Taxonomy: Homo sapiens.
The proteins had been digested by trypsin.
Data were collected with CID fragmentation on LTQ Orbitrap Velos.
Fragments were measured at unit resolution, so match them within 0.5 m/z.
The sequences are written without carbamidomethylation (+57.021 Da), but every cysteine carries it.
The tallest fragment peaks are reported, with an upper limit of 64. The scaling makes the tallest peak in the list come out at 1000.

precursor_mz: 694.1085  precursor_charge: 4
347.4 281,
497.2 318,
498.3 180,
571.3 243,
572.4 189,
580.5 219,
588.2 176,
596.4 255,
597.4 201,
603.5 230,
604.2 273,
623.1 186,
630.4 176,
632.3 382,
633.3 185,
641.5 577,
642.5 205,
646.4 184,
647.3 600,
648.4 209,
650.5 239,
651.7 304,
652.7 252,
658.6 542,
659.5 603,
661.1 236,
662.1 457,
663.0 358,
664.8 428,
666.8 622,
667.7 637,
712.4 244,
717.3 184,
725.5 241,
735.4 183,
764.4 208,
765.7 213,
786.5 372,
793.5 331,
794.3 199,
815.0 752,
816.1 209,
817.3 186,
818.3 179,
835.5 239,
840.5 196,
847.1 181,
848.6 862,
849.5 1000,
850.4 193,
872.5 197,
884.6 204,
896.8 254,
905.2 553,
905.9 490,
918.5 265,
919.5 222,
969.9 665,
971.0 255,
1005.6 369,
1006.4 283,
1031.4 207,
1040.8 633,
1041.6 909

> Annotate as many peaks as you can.
y7²⁺	347.4
y5	497.2
y6	596.4
y13²⁺	632.3
b12²⁺	712.4
y8	764.4
y9	835.5
b16²⁺	905.9
b17²⁺	969.9
b18²⁺	1005.6

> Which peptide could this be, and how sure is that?
1. K[Label:2H(4)]IQQGEEEEK[Label:2H(4)]ESSGEIEAAPVTGTGR[Label:13C(6)] (firm, 99%)

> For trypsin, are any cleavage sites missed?
None.

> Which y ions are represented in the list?
y5, y6, y7, y8, y9 and y13.

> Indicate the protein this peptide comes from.
HEAT repeat-containing protein 6 (HEATR6, Q6AI08), residues 325 to 350.

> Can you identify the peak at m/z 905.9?
Ion b16²⁺ is the peak at m/z 905.9: the first 16 residues (KIQQGEEEEKESSGEI), charge 2+.